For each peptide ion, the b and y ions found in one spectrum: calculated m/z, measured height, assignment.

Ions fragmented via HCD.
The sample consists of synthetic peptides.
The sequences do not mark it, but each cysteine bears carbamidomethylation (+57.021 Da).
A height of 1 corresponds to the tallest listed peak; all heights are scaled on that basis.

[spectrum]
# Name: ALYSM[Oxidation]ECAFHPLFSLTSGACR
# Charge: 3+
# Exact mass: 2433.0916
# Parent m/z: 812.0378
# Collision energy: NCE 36
Ion m/z    Abundance  Ion
175.119    0.17       y1
185.128    0.32       b2
348.192    0.05       b3
406.187    0.02       y3
463.208    0.07       y4
550.240    0.13       y5
604.808    0.02       y11^2
651.288    0.23       y6
673.338    0.07       y12^2
764.372    0.10       y7
851.404    0.23       y8
862.406    0.06       y15^2
926.927    0.04       y16^2
998.472    0.27       y9
1000.445   0.06       y17^2
1043.961   0.03       y18^2
1111.556   0.11       y10
1208.609   1.00       y11
1345.668   0.15       y12
1492.737   0.06       y13
1563.774   0.02       y14

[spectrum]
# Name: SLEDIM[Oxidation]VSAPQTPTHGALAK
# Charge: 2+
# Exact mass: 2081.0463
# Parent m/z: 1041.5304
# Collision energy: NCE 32
Ion m/z    Abundance  Ion
147.113    0.05       y1
201.123    0.22       b2
218.150    0.06       y2
330.166    0.08       b3
331.234    0.03       y3
445.193    0.38       b4
459.293    0.13       y5
558.277    0.14       b5
596.352    0.09       y6
705.312    0.13       b6
794.452    0.35       y8
804.381    0.08       b7
891.413    0.04       b8
895.500    0.15       y9
962.450    0.04       b9
968.478    0.03       b19^2
1120.611   1.00       y11
1191.648   0.22       y12
1278.680   0.46       y13
1377.749   0.20       y14
1524.784   0.09       y15

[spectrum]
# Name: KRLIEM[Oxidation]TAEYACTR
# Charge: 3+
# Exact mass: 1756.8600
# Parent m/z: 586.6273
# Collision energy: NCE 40
Ion m/z    Abundance  Ion
175.119    0.51       y1
276.167    0.19       y2
285.203    0.09       b2
320.711    0.06       b5^2
394.228    0.06       b6^2
398.287    0.05       b3
436.197    0.32       y3
444.752    0.05       b7^2
507.234    0.76       y4
511.371    0.14       b4
640.414    0.33       b5
670.298    1.00       y5
787.449    0.08       b6
799.340    0.96       y6
870.377    0.31       y7
971.425    0.16       y8

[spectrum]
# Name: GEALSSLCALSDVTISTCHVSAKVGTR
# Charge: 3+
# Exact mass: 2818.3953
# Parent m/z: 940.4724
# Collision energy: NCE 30
Ion m/z    Abundance  Ion
175.119    0.14       y1
187.071    0.36       b2
258.108    1.00       b3
333.188    0.14       y3
371.193    0.11       b4
432.257    0.10       y4
458.225    0.12       b5
545.257    0.12       b6
560.352    0.09       y5
631.389    0.03       y6
651.833    0.12       y12^2
658.341    0.05       b7
708.375    0.09       y13^2
718.421    0.28       y7
758.899    0.19       y14^2
808.433    0.24       y15^2
817.489    0.09       y8
865.946    0.16       y16^2
909.462    0.62       y17^2
954.548    0.12       y9
966.004    0.43       y18^2
1001.523   0.44       y19^2
1051.498   0.02       b20^2
1081.538   0.93       y20^2
1114.579   0.11       y10
1138.080   0.27       y21^2
1181.596   0.51       y22^2
1215.626   0.11       y11
1225.112   0.66       y23^2
1281.654   0.06       y24^2
1302.658   0.35       y12
1415.742   0.10       y13
1516.790   0.11       y14
1517.752   0.14       b15

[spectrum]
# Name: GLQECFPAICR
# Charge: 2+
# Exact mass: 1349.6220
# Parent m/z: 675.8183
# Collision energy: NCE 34
Ion m/z    Abundance  Ion
171.113    0.16       b2
175.119    0.10       y1
299.171    0.11       b3
308.665    0.05       y5^2
335.150    0.17       y2
382.200    0.02       y6^2
428.214    0.06       b4
448.234    0.06       y3
519.271    0.08       y4
616.324    1.00       y5
763.392    0.40       y6
923.423    0.54       y7
1052.465   0.54       y8
1180.524   0.08       y9

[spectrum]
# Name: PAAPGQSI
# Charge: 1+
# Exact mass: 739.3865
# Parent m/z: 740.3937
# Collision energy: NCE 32
Ion m/z    Abundance  Ion
169.097    0.06       b2
219.134    0.02       y2
240.134    0.08       b3
337.187    0.03       b4
347.193    0.04       y3
394.208    0.03       b5
404.214    0.02       y4
501.267    1.00       y5
522.267    0.08       b6
572.304    0.21       y6
609.299    0.03       b7

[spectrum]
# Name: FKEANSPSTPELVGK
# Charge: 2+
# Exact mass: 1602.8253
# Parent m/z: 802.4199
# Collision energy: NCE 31
Ion m/z    Abundance  Ion
147.113    0.13       y1
204.134    0.67       y2
276.171    0.52       b2
303.203    0.32       y3
405.213    0.35       b3
416.287    0.21       y4
476.250    0.14       b4
590.293    0.11       b5
594.780    0.06       b11^2
642.382    0.58       y6
677.325    0.25       b6
728.886    0.30       y14^2
743.430    0.08       y7
830.462    0.08       y8
927.515    1.00       y9
962.458    0.17       b9
1014.547   0.39       y10
1128.589   0.31       y11
1188.553   0.14       b11
1199.627   0.34       y12
1301.637   0.16       b12
1328.669   0.41       y13
1400.706   0.16       b13

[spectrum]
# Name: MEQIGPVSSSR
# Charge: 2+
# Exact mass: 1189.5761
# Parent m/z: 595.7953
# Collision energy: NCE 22
Ion m/z    Abundance  Ion
261.090    0.18       b2
349.183    0.05       y3
389.149    0.62       b3
436.215    0.13       y4
465.754    0.28       y9^2
502.233    0.28       b4
530.275    0.05       y10^2
559.254    0.15       b5
632.336    0.41       y6
689.358    1.00       y7
755.376    0.05       b7
802.442    0.44       y8
930.500    0.21       y9
1059.543   0.03       y10

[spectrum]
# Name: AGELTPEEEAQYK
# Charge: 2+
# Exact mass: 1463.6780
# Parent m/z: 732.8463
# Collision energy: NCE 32
Ion m/z    Abundance  Ion
129.066    0.10       b2
147.113    0.04       y1
258.108    0.33       b3
310.176    0.05       y2
371.193    0.08       b4
438.235    0.05       y3
472.240    0.08       b5
497.230    0.14       y8^2
509.272    0.10       y4
547.754    0.02       y9^2
638.314    0.04       y5
767.357    0.07       y6
896.400    0.05       y7
993.452    1.00       y8
1094.500   0.24       y9
1207.584   0.03       y10

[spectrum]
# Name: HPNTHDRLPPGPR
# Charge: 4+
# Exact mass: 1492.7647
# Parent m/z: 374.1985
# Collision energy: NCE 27
Ion m/z    Abundance  Ion
175.119    0.10       y1
235.119    0.11       b2
262.153    0.14       y5^2
272.172    0.16       y2
286.804    0.16       b7^3
294.138    0.02       b5^2
324.498    0.28       b8^3
329.193    0.40       y3
348.861    0.06       y9^3
349.162    0.02       b3
356.849    0.22       b9^3
382.544    0.02       y10^3
396.746    0.15       y7^2
408.207    0.06       b11^3
426.246    1.00       y4
429.702    0.31       b7^2
450.210    0.04       b4
452.909    0.67       y12^3
454.259    0.46       y8^2
486.244    0.54       b8^2
522.789    0.23       y9^2
523.299    0.33       y5
534.770    0.04       b9^2
573.312    0.26       y10^2
630.334    0.43       y11^2

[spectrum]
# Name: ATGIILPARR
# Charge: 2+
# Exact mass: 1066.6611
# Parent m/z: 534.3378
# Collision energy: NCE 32
Ion m/z    Abundance  Ion
173.092    0.14       b2
175.119    0.58       y1
230.114    0.18       b3
306.701    0.17       y5^2
331.220    0.02       y2
343.198    0.56       b4
363.243    0.17       y6^2
402.257    0.03       y3
419.785    0.10       y7^2
448.295    0.38       y8^2
456.282    0.28       b5
498.819    0.32       y9^2
499.310    1.00       y4
569.366    0.12       b6
612.394    0.43       y5
725.478    0.48       y6
838.562    0.02       y7
893.557    0.17       b9
895.584    0.12       y8

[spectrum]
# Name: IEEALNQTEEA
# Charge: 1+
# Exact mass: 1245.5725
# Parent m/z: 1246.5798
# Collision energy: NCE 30
Ion m/z    Abundance  Ion
219.098    0.10       y2
243.134    0.36       b2
372.177    0.47       b3
443.214    1.00       b4
556.298    0.40       b5
577.246    0.13       y5
670.341    0.37       b6
691.289    0.14       y6
798.399    0.27       b7
899.447    0.09       b8

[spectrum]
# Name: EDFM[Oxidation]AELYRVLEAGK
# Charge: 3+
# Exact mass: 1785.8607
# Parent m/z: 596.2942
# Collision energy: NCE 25
Ion m/z    Abundance  Ion
147.113    0.02       y1
204.134    0.02       y2
245.077    0.06       b2
275.171    0.05       y3
386.737    0.05       y7^2
392.145    0.01       b3
404.214    0.02       y4
468.269    0.12       y8^2
517.298    0.02       y5
524.811    0.24       y9^2
589.332    0.35       y10^2
616.366    0.02       y6
624.851    1.00       y11^2
698.369    0.34       y12^2
771.903    0.19       y13^2
829.416    0.05       y14^2

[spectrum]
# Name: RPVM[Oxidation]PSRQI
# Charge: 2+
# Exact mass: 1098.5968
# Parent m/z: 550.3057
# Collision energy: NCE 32
Ion m/z    Abundance  Ion
420.729    1.00       b7^2
484.758    0.50       b8^2
500.265    1.00       b4
600.346    0.50       y5
943.503    1.00       y8